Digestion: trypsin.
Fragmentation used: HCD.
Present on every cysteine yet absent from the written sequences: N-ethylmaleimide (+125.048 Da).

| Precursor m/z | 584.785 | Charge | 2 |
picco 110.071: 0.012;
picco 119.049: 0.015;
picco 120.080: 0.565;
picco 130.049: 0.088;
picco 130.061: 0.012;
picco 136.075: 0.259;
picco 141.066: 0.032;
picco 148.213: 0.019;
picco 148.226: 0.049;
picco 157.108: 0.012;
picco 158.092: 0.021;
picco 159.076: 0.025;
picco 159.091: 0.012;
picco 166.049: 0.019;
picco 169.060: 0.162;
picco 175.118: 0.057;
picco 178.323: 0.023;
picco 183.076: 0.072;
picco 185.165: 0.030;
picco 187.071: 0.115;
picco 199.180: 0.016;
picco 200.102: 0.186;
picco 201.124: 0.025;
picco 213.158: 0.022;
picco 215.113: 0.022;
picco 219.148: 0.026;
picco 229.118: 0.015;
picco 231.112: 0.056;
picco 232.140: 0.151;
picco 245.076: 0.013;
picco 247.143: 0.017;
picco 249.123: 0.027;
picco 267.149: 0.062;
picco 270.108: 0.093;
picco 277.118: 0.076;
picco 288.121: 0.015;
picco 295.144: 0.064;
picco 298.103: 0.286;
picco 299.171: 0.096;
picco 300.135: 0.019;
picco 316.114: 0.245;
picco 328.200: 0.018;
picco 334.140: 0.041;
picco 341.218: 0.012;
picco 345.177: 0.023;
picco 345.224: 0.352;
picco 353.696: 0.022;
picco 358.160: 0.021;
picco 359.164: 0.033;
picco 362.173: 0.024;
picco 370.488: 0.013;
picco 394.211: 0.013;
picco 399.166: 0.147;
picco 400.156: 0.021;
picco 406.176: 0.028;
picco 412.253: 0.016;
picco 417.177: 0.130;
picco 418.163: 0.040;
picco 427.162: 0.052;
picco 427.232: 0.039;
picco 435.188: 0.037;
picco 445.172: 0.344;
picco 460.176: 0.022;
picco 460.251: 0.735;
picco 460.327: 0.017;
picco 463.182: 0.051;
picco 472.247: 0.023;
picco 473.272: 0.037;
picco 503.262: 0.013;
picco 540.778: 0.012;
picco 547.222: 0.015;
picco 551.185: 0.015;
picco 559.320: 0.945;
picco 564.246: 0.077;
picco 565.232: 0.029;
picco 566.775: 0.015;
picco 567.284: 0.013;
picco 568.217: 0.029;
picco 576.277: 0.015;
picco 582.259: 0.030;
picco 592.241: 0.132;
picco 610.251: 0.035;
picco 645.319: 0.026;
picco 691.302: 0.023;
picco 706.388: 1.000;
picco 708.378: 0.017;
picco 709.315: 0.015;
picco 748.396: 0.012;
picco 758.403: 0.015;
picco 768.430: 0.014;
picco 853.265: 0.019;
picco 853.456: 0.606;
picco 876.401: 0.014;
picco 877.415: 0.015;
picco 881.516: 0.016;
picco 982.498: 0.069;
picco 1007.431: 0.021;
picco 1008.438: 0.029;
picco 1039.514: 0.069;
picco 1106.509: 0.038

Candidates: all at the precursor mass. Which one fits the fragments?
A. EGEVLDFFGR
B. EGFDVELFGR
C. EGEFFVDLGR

The answer is C.

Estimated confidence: 0.99
Labelled peaks:
* 175.12 = y1
* 232.14 = y2
* 345.22 = y3
* 460.25 = y4
* 559.32 = y5
* 706.39 = y6
* 353.70 = y6²⁺
* 853.46 = y7
* 427.23 = y7²⁺
* 982.50 = y8
* 1039.51 = y9
* 187.07 = b2
* 316.11 = b3
* 463.18 = b4
* 610.25 = b5
* 709.32 = b6
* 157.11 = y1-H2O
* 158.09 = y1-NH3
* 215.11 = y2-NH3
* 328.20 = y3-NH3
* 169.06 = b2-H2O
* 298.10 = b3-H2O
* 445.17 = b4-H2O
* 592.24 = b5-H2O
* 691.30 = b6-H2O
* 159.08 = a2
* 288.12 = a3
* 435.19 = a4
* 582.26 = a5
* 576.28 = p-NH3²⁺
* 201.12 = internal DL-CO
* 219.15 = internal FV-CO
* 229.12 = internal DL
* 247.14 = internal FV
* 249.12 = internal EF-CO
* 267.15 = internal FF-CO
* 277.12 = internal EF
* 295.14 = internal FF
* 334.14 = internal GEF
* 362.17 = internal FVD
* 394.21 = internal FFV
* 120.08 = immonium F